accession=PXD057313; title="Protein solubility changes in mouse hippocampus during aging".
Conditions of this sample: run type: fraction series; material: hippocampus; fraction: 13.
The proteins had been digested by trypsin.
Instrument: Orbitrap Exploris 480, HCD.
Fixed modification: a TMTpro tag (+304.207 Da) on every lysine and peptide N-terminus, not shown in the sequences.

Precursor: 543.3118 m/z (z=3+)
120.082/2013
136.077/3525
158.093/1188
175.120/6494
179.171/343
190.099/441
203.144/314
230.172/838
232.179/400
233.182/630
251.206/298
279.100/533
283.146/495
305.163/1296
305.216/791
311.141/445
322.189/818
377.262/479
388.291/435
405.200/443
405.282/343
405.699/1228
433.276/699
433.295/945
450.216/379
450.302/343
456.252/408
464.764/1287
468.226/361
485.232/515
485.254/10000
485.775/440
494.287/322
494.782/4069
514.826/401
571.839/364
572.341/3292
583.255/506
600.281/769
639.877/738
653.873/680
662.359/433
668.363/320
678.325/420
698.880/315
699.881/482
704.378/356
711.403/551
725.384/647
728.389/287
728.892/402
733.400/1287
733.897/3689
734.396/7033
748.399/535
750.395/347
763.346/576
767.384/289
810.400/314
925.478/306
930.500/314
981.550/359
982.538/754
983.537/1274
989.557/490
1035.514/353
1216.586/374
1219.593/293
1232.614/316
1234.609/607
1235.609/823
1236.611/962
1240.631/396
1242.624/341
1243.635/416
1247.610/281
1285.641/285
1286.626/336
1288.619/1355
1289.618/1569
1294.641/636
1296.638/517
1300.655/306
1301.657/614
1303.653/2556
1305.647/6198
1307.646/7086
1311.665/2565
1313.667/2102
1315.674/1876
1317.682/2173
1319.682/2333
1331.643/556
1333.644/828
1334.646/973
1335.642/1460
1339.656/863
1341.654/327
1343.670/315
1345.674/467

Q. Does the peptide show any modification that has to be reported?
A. No, nothing to report.

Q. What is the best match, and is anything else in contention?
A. QKYDYFR
Posterior probability: 99%

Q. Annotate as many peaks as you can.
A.
ion	m/z
immonium F	120.082
immonium Y	136.077
y1-NH3	158.093
y1	175.120
y2-NH3	305.163
tag ion	305.216
y2	322.189
a1	405.282
b1	433.276
b2^2	433.295
y3-NH3	468.226
y3	485.254
b3^2	514.826
b4^2	572.341
y4-NH3	583.255
y4	600.281
b5^2	653.873
internal-KYD	711.403
y5	763.346

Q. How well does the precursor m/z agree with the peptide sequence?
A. The m/z calculates to 543.3078, so the error is +7.4 ppm.

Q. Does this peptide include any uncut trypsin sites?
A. 1 (after K2).

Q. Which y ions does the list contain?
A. y1, y2, y3, y4 and y5.